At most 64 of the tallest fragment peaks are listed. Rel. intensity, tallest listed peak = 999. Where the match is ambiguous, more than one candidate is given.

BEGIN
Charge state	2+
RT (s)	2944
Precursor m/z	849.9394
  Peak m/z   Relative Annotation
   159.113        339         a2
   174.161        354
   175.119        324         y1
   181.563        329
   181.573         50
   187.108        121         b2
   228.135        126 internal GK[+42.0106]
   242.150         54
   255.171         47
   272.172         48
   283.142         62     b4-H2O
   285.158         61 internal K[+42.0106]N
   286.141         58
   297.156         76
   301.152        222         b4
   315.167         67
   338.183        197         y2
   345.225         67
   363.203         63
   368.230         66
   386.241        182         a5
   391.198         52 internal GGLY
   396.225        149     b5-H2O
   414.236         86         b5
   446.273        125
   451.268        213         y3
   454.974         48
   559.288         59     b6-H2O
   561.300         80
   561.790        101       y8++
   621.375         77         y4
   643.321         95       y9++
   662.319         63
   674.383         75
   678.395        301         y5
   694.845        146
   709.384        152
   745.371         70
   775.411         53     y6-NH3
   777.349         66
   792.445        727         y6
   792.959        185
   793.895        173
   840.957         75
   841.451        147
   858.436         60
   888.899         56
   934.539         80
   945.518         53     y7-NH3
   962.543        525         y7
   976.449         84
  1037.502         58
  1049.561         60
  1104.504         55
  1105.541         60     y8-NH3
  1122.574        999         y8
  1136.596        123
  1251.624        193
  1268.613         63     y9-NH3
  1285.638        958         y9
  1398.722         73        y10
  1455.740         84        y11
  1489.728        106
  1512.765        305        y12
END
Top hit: SVGGLYC[+57.0215]K[+42.0106]NGK[+42.0106]LYR
Match probability: 0.90
Not ruled out: none
Intensity explained: 65%
Bonds covered: 12 of 13
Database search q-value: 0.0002

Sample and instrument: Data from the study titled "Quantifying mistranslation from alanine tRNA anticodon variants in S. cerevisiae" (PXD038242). Material from Saccharomyces cerevisiae was analysed. Experimental condition: material: cells; medium: medium lacking leucine and uracil. Proteins were subjected to digestion with trypsin. Spectra were acquired by HCD fragmentation; the instrument was Orbitrap Eclipse.